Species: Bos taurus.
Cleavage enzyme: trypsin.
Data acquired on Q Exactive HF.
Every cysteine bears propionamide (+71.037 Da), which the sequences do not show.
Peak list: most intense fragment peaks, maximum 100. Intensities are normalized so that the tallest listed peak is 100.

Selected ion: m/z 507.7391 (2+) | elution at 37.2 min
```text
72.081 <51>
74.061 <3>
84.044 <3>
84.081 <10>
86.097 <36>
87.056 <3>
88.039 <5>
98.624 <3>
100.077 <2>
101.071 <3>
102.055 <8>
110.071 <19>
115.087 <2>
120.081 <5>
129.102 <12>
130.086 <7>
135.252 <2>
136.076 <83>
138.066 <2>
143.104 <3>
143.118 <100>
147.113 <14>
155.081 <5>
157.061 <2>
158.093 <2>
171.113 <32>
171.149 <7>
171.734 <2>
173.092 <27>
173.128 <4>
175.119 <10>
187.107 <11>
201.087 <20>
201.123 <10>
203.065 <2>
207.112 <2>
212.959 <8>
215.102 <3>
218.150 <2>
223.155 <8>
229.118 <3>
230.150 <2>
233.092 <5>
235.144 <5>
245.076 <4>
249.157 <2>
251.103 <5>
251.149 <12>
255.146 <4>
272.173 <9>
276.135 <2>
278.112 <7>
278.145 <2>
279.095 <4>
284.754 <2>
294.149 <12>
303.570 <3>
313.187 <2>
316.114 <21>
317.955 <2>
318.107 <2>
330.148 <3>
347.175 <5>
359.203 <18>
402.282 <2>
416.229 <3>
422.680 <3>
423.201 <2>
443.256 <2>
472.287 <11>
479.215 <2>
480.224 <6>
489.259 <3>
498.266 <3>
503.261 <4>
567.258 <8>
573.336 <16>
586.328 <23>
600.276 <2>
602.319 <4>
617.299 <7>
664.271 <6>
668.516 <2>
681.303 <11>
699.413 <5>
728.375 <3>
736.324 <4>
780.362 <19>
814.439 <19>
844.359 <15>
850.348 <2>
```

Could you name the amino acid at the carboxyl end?
K (lysine).

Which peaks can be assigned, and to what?
147.113: y1 +K, 294.149: y2 +M(ox), 480.224: y3 +W, 567.258: y4 +S, 681.303: y5 +N, 844.359: y6 +Y, 422.680: y6^2, 171.113: b2 +AV, 129.102: y1-H2O, 130.086: y1-NH3, 230.150: y2-CH4SO, 276.135: y2-H2O, 416.229: y3-CH4SO, 503.261: y4-CH4SO, 617.299: y5-CH4SO, 664.271: y5-NH3, 780.362: y6-CH4SO, 850.348: b7-H2O, 143.118: a2, 278.112: internal-YN, 72.081: immonium V, 84.081: immonium K-NH3, 87.056: immonium N, 136.076: immonium Y

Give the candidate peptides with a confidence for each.
- AVYNSWM(ox)K	0.99
Likely interfering peptide: AEDLNISPR (2+), giving 175.119: y1, 201.087: b2, 272.173: y2, 316.114: b3, 359.203: y3, 472.287: y4, 586.328: y5, 699.413: y6, 814.439: y7